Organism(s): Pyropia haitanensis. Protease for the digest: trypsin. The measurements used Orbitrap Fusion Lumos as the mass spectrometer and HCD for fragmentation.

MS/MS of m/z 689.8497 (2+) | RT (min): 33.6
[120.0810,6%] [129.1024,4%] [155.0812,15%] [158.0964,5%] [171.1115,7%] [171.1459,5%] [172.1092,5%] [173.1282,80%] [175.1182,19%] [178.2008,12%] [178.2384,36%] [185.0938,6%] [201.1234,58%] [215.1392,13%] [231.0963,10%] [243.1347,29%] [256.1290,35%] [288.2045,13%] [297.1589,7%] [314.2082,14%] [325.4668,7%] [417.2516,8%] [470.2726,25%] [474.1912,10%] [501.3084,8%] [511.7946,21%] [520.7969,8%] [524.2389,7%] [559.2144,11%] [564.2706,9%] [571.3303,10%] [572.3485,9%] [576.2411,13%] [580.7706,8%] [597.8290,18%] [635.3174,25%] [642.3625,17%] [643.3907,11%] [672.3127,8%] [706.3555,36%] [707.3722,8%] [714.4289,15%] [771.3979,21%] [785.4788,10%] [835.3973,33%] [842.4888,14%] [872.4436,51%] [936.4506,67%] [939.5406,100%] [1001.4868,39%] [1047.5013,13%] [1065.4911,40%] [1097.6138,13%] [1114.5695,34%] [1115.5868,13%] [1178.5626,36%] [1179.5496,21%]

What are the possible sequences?
SILETEAAM[Oxidation]EIR - 99%

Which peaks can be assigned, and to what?
175.12 = y1, 288.20 = y2, 417.25 = y3, 564.27 = y4, 635.32 = y5, 706.36 = y6, 835.40 = y7, 936.45 = y8, 1065.49 = y9, 1178.56 = y10, 201.12 = b2, 314.21 = b3, 771.40 = y7-CH4SO, 872.44 = y8-CH4SO, 1001.49 = y9-CH4SO, 524.24 = y9-H2O^2, 1114.57 = y10-CH4SO, 173.13 = a2

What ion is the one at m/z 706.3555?
mz=706.3555; ion=y6; description=the last 6 residues (AAMEIR), charge 1+

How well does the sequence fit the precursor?
By calculation the m/z is 689.8478, which means an error of +2.8 ppm.

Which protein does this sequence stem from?
Heat shock protein 90-2 (W0IAD1), residues 80 to 91.

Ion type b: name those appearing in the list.
b2 and b3.